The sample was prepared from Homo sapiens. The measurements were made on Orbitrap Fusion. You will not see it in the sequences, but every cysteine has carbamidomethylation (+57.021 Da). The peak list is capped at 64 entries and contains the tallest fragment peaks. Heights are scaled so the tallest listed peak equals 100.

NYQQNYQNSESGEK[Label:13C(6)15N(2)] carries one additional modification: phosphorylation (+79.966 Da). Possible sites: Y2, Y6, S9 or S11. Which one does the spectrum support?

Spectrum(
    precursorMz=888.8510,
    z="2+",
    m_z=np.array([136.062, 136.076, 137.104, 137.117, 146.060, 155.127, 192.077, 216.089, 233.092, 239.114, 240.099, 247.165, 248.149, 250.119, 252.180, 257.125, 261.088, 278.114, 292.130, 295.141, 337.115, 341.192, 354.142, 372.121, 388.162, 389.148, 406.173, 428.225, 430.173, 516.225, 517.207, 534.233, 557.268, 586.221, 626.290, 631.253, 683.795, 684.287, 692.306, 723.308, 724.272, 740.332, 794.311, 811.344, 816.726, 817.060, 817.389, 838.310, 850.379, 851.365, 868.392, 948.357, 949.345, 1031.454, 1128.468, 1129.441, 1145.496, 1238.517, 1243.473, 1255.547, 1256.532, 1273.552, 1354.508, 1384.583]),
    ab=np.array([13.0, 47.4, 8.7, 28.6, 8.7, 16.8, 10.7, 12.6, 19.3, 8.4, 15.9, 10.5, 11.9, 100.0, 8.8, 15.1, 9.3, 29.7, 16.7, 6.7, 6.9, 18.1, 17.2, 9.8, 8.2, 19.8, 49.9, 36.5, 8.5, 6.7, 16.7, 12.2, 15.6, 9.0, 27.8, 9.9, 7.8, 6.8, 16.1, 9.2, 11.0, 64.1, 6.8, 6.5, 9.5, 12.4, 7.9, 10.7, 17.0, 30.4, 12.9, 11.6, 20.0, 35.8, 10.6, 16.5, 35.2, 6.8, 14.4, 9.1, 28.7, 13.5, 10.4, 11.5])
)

S9 fits y4 at 428.225 and y5 at 557.268; the alternative, S11, fails to. y6 at 724.272, b6 at 811.344 and y7 at 838.310: consistent with S9, not with Y6. S9 accounts for b2 at 278.114, b3 at 406.173 and y9 at 1129.441, which Y2 cannot do. S9 carries the modification: NYQQNYQNS[Phospho]ESGEK[Label:13C(6)15N(2)].

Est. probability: 98%
Assigned peaks: 136.076 is imm Y, 137.117 is y1-18, 155.127 is y1, 250.119 is a2, 257.125 is int(QQ), 261.088 is b2-17, 278.114 is b2, 292.130 is int(YQ), 341.192 is y3, 388.162 is b3-18, 389.148 is b3-17, 406.173 is b3, 428.225 is y4, 516.225 is b4-18, 517.207 is b4-17, 534.233 is b4, 557.268 is y5, 626.290 is y6-98, 631.253 is b5-17, 724.272 is y6, 740.332 is y7-98, 794.311 is b6-17, 811.344 is b6, 838.310 is y7, 868.392 is y8-98, 948.357 is y8-18, 949.345 is y8-17, 1031.454 is y9-98, 1129.441 is y9, 1145.496 is y10-98, 1243.473 is y10, 1273.552 is y11-98, 1354.508 is y11-17